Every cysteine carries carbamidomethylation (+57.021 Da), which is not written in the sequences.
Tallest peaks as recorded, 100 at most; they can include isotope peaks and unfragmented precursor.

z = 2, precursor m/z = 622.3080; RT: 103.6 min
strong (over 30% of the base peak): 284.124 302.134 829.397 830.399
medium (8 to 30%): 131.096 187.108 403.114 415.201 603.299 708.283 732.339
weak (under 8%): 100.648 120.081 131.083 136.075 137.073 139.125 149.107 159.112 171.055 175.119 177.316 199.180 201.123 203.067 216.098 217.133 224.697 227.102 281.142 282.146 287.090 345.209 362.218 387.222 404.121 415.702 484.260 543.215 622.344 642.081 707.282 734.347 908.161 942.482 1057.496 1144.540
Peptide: VSDLPEGANWR, probability 99%
Mods: none | Chemical formula: C54H82N16O18 | Monoisotopic mass: 1242.5993 Da | Matched intensity: 67% | Backbone bonds with an ion: 7 of 10 | Species: Physcomitrium patens | Order not shown by the fragments: G7-W10
Peak assignments:
- 829.397: y7
- 302.134: b3
- 830.399: y7 13C
- 284.124: b3-H2O
- 415.201: y7++
- 603.299: y5
- 187.108: b2
- 732.339: y6
- 1057.496: y9
- 415.702: y7++ 13C
- 1144.540: y10
- 175.119: y1
- 159.112: a2
- 942.482: y8
- 227.102: int(PE)
- 203.067: int(SD)

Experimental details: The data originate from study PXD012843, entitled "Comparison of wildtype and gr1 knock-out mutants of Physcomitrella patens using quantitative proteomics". Organism: Physcomitrium patens. The sample: material: protonema; treatment: low light; mixed genotypes: wild type background (plastid roGFP2 sensor line) and gr1 knockout. Proteolysis: trypsin. Instrument: Q Exactive, HCD.